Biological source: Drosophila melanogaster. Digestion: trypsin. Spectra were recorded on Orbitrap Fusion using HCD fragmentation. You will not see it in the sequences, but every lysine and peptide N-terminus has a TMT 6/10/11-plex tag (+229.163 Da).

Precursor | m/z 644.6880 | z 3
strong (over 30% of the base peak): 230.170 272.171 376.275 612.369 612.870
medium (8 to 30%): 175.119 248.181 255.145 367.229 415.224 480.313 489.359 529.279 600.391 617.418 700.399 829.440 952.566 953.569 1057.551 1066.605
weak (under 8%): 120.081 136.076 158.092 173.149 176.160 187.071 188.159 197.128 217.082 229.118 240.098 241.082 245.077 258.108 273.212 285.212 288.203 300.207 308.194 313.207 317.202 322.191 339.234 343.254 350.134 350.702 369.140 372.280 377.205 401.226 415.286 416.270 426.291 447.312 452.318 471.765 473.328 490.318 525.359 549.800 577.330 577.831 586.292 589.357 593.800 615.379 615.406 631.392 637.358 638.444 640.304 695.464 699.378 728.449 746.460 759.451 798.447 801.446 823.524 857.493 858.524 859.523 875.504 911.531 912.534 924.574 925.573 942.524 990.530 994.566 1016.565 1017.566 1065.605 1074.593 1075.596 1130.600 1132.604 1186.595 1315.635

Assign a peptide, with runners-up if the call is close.
HLYGELDEEQIK 99%

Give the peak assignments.
136.076: Imm-Y | 230.170: cleaved tag | 322.191: b(3)++ | 339.234: a(1) | 350.134: int YGE | 350.702: b(4)++ | 367.229: b(1) | 376.275: y(1) | 415.224: b(5)++ | 452.318: a(2) | 471.765: b(6)++ | 480.313: b(2) | 489.359: y(2) | 529.279: b(7)++ | 593.800: b(8)++ | 600.391: y(3)-NH3 | 615.379: a(3) | 617.418: y(3) | 700.399: b(4) | 728.449: y(4)-H2O | 746.460: y(4) | 801.446: a(5) | 829.440: b(5) | 857.493: y(5)-H2O | 875.504: y(5) | 942.524: b(6) | 990.530: y(6) | 1057.551: b(7) | 1186.595: b(8) | 1315.635: b(9)

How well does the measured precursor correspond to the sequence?
theoretical_mz=644.6875; error=+0.8 ppm.

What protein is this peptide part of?
Oxidation resistance protein 1 (mtd, A0A0B4K620), residues 1066 to 1077 (shared; other genes: 2).